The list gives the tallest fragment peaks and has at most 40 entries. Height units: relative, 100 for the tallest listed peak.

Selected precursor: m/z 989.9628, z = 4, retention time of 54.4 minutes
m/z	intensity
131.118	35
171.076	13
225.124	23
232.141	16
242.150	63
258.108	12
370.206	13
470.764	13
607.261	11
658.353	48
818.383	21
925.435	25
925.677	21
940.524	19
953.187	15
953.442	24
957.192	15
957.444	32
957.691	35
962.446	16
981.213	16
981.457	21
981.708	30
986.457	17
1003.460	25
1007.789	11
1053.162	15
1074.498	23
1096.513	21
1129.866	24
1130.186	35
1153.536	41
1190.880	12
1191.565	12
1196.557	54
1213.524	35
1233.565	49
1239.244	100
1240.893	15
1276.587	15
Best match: LQQEATEHVTESEERFRGLEEGQAQAGQC[Carbamidomethyl]PSLEGR - high
Bonds covered: 10 of 34
Source protein: EMILIN-1 (Emilin1, Q99K41)
Location: 693-727
Neutral mass: 3955.822 Da
Order taken from the database: L1-Q2, T6-E7, H8-Q25, G27-Q28, P30-E33, G34-R35
Ion assignments: 225.124 (b2-NH3), 232.141 (y2), 242.150 (b2), 258.108 (internal QE), 370.206 (b3), 658.353 (y6), 818.383 (y7), 1003.460 (y9), 1053.162 (y28+++), 1074.498 (y10), 1129.866 (y30+++), 1153.536 (y31+++), 1196.557 (y32+++), 1239.244 (y33+++)

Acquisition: Species: Mus musculus. Conditions of this sample: material: extracellular matrix deposited by neonatal dermal fibroblasts; genotype: wild type; extract: decellularized matrix, urea solubilized, deglycosylated, Lys-C/trypsin digest. The enzyme used for digestion was trypsin. Source instrument: LTQ Orbitrap Velos.